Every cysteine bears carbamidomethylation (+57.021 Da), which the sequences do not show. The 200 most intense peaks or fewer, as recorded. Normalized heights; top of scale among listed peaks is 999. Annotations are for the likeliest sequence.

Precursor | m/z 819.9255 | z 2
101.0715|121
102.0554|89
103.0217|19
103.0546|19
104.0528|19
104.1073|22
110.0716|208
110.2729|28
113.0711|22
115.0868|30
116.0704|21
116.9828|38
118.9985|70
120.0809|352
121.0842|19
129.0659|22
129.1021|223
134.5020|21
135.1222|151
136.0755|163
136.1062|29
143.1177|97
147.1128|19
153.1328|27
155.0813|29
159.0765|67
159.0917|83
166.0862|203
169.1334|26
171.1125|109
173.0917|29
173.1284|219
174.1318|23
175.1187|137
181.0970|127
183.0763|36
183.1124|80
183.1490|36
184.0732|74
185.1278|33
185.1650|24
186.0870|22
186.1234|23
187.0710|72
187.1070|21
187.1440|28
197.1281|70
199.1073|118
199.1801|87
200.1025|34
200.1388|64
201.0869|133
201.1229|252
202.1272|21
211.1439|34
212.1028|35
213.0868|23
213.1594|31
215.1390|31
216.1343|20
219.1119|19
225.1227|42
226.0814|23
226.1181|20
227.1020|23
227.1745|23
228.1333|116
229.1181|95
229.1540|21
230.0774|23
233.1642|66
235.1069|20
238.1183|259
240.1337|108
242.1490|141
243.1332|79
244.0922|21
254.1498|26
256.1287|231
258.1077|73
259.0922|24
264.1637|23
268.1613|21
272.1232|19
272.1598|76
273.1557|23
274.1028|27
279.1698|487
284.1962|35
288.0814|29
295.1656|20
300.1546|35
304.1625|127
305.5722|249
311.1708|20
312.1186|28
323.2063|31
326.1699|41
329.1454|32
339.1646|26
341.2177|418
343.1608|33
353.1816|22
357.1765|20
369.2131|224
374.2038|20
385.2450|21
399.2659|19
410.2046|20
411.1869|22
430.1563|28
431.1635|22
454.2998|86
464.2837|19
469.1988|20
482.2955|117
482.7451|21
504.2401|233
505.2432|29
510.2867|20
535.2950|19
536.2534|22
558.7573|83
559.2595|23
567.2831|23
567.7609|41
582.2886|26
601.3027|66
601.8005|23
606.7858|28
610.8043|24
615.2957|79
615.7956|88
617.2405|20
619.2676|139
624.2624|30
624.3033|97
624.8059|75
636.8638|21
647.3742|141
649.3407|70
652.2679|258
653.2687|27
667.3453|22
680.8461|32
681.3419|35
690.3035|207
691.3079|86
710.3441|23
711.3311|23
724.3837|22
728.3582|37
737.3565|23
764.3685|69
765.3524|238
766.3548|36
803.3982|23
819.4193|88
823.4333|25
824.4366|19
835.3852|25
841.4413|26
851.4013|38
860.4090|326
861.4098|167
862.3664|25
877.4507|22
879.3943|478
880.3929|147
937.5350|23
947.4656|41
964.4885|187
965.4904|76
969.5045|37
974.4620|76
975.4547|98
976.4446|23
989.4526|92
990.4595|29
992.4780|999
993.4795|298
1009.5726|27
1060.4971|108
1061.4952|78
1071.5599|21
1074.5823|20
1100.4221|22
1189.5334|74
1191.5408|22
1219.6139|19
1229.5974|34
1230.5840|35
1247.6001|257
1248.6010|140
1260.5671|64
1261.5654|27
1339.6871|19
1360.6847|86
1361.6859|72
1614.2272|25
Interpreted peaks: 110.07 (imm. H), 120.08 (imm. F), 121.08 (imm. F iso1), 166.09 (y1), 201.12 (a2), 202.13 (a2 iso1), 229.12 (b2), 238.12 (int(PTG-H2O)), 254.15 (int(TGI-H2O)), 256.13 (int(PTG)), 272.16 (int(TGI)), 279.17 (y2), 284.20 (int(GIL)), 341.22 (int(INI)), 343.16 (int(LDN)), 369.21 (int(IPTG)), 385.25 (int(TGIL)), 482.30 (int(PTGIL)), 615.30 (b12-H2O 2+), 615.80 (b12-NH3 2+), 624.30 (b12 2+), 624.81 (b12 2+ iso1), 647.37 (y6), 652.27 (b6), 653.27 (b6 iso1), 680.85 (b13 2+), 681.34 (b13 2+ iso1), 737.36 (a7), 765.35 (b7), 766.35 (b7 iso1), 851.40 (a8), 862.37 (b8-NH3), 879.39 (b8), 880.39 (b8 iso1), 964.49 (a9), 965.49 (a9 iso1), 974.46 (b9-H2O), 975.45 (b9-NH3), 992.48 (b9), 993.48 (b9 iso1), 1229.60 (b12-H2O), 1230.58 (b12-NH3), 1247.60 (b12), 1248.60 (b12 iso1), 1360.68 (b13), 1361.69 (b13 iso1)
Proposed sequence: DLDNGHINIPTGILF, very strong
Chemical formula: C74H115N19O23
Intensity explained: 47%
Measured neutral mass: 1637.836 Da
Termini: one end was not made by the enzyme
Residues whose order the peaks leave open: D1-L2, D3-H6, P10-G12

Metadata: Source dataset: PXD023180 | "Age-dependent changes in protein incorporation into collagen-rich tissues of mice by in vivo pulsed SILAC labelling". Sample origin: Mus musculus. Sample details: treatment: pulsed SILAC heavy lysine diet. enzyme=trypsin. Which fragmentation method? HCD.